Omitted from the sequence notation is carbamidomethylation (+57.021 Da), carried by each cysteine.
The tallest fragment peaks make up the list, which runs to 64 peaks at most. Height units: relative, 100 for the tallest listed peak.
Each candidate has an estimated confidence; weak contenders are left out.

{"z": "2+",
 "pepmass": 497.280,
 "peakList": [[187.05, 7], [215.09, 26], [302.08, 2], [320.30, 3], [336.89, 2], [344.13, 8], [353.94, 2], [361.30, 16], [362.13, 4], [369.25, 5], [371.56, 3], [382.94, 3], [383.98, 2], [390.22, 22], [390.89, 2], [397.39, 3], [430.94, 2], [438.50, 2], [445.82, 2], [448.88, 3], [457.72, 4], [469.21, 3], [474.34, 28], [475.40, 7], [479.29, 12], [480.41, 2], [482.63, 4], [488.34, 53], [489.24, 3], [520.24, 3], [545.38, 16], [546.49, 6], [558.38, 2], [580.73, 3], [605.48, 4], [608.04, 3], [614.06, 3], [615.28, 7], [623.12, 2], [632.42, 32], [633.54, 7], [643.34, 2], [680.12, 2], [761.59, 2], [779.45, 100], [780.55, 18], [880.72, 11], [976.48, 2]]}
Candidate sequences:
  LTFSALWR	0.99
Theoretical neutral mass: 992.5444 Da; Measured neutral mass: 992.545 Da; Order not shown by the fragments: W7-R8
Peaks accounted for: 187.05 -> a2+ | 215.09 -> b2+ | 361.30 -> y2+ | 390.22 -> y6++ | 474.34 -> y3+ | 475.40 -> y3+ 13C | 488.34 -> parent-H2O++ | 520.24 -> b5+ | 545.38 -> y4+ | 546.49 -> y4+ 13C | 605.48 -> a6+ | 632.42 -> y5+ | 779.45 -> y6+ | 780.55 -> y6+ 13C | 880.72 -> y7+

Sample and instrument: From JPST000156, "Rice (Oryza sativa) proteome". The sample derives from Oryza sativa. Conditions of this sample: material: undifferentiated cultured cells; extract: tryptic digest. The peptides come from proteins digested with trypsin. Spectra from LTQ Orbitrap. MS2 resolution: low (0.5 m/z tolerance).